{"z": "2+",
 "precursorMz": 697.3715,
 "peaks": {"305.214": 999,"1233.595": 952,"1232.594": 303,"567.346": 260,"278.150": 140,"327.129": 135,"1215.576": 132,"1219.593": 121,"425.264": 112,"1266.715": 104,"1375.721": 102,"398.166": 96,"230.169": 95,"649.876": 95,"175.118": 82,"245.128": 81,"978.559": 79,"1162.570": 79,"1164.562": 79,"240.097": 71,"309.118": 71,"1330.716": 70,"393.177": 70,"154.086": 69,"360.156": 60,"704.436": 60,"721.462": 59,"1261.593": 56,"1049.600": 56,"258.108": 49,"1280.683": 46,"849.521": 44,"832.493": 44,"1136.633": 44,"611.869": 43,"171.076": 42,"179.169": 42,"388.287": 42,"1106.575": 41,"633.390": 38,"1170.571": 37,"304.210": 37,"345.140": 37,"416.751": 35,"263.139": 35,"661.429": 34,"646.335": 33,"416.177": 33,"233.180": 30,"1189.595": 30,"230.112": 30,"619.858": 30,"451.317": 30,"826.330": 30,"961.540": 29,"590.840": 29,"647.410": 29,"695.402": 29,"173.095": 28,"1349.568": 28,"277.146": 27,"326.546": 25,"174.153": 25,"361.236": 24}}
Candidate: [Acetyl]-AGSSAEQGK[TMTpro]GR (99%)
Elemental formula: C50[13C]7H97N17[15N]2O21
Mass error: +0.2 ppm
Matched intensity: 37%
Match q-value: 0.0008
Neutral mass: 1392.728 Da
Residues whose order the peaks leave open: G8-G10
Ion assignments:
* 305.214 = cleaved tag
* 327.129 = b4-H2O+
* 425.264 = y5++
* 398.166 = b5-H2O+
* 175.118 = y1+
* 978.559 = y6+
* 240.097 = b3-H2O+
* 704.436 = y4-NH3+
* 721.462 = y4+
* 1049.600 = y7+
* 258.108 = b3+
* 1280.683 = y10+
* 849.521 = y5+
* 832.493 = y5-NH3+
* 1136.633 = y8+
* 171.076 = b2+
* 345.140 = b4+
* 416.751 = y5-NH3++
* 416.177 = b5+
* 230.112 = a3+
* 961.540 = y6-NH3+
* 647.410 = y3-NH3+

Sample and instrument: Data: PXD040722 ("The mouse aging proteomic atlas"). The biological material was derived from Mus musculus. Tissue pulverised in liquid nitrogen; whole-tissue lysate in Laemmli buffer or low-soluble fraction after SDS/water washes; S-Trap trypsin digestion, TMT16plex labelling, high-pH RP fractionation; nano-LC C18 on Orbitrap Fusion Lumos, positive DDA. The sample: strain: C57BL/6J; genotype: wild type; mixed in run: ages 6, 15, 24 and 30 months. Protease for the digest: trypsin. Tandem mass spectra were obtained on Orbitrap Fusion Lumos.